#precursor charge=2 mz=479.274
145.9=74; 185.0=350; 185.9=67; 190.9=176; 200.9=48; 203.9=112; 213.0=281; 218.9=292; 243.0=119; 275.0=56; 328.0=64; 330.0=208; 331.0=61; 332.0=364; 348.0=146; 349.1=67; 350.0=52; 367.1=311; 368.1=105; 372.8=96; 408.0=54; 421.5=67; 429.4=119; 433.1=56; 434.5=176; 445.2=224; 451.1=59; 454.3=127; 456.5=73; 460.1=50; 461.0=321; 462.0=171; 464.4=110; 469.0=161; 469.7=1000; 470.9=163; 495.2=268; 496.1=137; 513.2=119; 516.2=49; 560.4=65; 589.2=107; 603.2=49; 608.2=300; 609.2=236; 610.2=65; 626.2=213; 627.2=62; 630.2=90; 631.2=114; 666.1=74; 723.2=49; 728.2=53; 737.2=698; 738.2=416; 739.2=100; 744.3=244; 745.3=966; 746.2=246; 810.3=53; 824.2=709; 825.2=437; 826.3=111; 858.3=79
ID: VLDNAIGGKA
Match confidence: secure, 99%
Chemical formula: C41H72N12O14
Explained intensity: 32%
Bond coverage: 7 of 9
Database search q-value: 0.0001
Protein match: Iron(3+)-hydroxamate-binding protein FhuD (fhuD, P07822)
Precursor neutral mass: 956.533 Da
Fragment ions:
275.0  y3
332.0  y4
445.2  y5
516.2  y6
630.2  y7
745.3  y8
858.3  y9
213.0  b2
328.0  b3
513.2  b5
626.2  b6
200.9  y2-NH3
728.2  y8-NH3
495.2  b5-H2O
608.2  b6-H2O
723.2  b8-NH3
185.0  a2
627.2  b6 M+1
746.2  y8 M+1

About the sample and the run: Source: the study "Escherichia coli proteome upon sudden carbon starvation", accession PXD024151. Organism(s): Escherichia coli. The digestion used trypsin. Acquisition details: instrument LTQ Orbitrap Elite, fragmentation CID. Fragment tolerance: 0.5 m/z.